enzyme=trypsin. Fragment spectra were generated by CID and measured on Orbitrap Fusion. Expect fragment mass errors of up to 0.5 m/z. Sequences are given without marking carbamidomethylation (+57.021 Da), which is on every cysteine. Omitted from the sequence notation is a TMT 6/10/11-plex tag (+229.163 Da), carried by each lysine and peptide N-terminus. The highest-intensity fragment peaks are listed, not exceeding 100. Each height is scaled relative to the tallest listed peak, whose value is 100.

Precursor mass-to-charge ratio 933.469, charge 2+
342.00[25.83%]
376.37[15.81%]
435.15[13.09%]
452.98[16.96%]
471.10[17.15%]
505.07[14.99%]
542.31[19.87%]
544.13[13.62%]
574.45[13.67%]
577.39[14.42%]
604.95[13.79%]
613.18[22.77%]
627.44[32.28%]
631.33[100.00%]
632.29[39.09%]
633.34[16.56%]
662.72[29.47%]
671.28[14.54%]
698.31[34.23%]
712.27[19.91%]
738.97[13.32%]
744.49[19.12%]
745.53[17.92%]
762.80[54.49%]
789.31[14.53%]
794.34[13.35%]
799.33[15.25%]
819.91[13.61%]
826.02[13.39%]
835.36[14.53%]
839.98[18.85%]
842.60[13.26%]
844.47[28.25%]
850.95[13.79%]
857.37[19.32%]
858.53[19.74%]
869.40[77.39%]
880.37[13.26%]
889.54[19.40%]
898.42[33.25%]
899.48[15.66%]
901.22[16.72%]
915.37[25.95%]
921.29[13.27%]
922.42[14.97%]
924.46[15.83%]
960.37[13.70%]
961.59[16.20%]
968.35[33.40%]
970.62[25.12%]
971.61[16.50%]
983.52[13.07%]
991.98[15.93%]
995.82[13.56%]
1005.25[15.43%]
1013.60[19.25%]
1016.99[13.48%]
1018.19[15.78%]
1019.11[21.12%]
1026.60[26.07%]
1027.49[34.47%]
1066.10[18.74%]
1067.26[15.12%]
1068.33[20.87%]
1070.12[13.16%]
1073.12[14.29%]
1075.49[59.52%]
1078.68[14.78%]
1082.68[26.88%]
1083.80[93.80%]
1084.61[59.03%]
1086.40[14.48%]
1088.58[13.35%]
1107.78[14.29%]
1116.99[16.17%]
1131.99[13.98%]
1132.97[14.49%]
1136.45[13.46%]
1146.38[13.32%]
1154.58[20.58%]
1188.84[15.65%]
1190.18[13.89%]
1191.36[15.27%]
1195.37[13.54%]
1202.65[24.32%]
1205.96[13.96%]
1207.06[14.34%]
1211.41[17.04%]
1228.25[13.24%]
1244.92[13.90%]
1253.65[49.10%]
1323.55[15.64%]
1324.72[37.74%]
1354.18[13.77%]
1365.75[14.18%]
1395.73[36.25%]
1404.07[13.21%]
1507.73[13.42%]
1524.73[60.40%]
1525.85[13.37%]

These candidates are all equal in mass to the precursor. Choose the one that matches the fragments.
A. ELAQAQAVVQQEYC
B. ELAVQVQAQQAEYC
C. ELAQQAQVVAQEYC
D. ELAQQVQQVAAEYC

Best fit: D

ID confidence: confident
Fragment matches: b12 1524.73; b9 1253.65; b10 1324.72; b11 1395.73; y8 968.35; b6 898.42; b7 1026.60; y2 342.00; y5 613.18; b8 1154.58; y6 712.27; y3 471.10; precursor-H2O(2+) 924.46; b6 M+1 899.48; y11 1323.55; b5 799.33; b4 671.28; y10 1195.37; y13 or b12-NH3 1507.73; b12 M+1 1525.85; b6-H2O 880.37